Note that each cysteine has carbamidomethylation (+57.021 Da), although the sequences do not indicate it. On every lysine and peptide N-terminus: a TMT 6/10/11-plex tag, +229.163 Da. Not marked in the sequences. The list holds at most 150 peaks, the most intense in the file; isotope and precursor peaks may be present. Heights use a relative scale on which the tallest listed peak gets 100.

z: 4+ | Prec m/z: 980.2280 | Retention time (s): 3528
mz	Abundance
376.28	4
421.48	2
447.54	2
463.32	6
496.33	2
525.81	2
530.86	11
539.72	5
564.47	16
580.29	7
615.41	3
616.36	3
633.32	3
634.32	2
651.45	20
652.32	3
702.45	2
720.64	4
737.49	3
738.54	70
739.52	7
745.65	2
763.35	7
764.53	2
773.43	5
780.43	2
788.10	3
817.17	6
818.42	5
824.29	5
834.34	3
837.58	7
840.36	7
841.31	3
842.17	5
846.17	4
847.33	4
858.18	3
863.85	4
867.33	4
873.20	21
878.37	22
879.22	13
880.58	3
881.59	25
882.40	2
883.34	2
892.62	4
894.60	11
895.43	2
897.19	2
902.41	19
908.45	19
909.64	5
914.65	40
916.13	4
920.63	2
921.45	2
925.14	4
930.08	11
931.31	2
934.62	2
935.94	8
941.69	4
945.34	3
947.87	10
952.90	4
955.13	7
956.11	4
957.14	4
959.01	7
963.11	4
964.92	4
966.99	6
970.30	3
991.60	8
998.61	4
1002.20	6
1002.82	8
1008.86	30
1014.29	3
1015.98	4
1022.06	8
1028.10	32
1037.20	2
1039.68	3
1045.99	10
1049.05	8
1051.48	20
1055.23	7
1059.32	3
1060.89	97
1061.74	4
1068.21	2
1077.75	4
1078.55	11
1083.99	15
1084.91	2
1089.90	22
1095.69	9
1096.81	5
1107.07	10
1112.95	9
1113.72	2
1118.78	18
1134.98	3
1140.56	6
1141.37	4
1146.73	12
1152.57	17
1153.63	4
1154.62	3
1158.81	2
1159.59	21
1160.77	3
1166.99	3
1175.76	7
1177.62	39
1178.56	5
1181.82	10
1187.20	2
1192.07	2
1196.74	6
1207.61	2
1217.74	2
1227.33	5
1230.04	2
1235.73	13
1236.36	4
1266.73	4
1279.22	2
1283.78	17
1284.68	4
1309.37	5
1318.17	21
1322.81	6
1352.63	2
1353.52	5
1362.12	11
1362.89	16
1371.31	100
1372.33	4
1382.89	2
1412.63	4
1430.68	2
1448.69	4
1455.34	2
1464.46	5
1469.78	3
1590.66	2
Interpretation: DDSSEDISVPSSPHTEAIQHSSVSTSNGVSSTSK
Confidence: high
Alternative assignments: -
Precursor error: +0.3 ppm | Matched intensity: 54% | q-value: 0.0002 | Protein's organism: Homo sapiens | Residues the ladder does not order: D1-E5, I7-S8, P10-S11, T15-H20, S26-N27
What each peak is:
ion	m/z
y1	376.28
y2	463.32
y3	564.47
y4	651.45
y4 isotope	652.32
y5	738.54
y5 isotope	739.52
b5	763.35
b5 isotope	764.53
y6	837.58
b6	878.37
b6 isotope	879.22
y7	894.60
y7 isotope	895.43
b24+++	908.45
y25+++	914.65
y26+++	947.87
b28+++	1028.10
b29+++	1060.89
b8	1078.55
y9	1095.69
y9 isotope	1096.81
b19++ or b31-H2O+++	1112.95
y20++	1118.78
b9-H2O	1159.59
b9-H2O isotope	1160.77
b9	1177.62
b9 isotope	1178.56
b20++	1181.82
y21++	1187.20
y10	1196.74
y22++	1235.73
y23++	1279.22
y11	1283.78
y11 isotope	1284.68
b23++	1318.17
b24++ or y25-H2O++	1362.12
y25++	1371.31
y12	1382.89
b12	1448.69
y13	1469.78

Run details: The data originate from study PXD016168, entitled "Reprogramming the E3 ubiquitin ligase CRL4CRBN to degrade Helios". In terms of species, the sample is from Homo sapiens. The sample: run type: fraction series; strain: Jurkat; material: cells; health: T-cell acute lymphoblastic leukemia cell line; time: 4 hours; tmt channels: vehicle (DMSO) x3, ALV1 1 µM, ALV2 1 µM; fraction: 20. Digest: trypsin. Acquired on Orbitrap Fusion Lumos with CID. Low-resolution MS/MS; allow 0.5 m/z on fragment masses.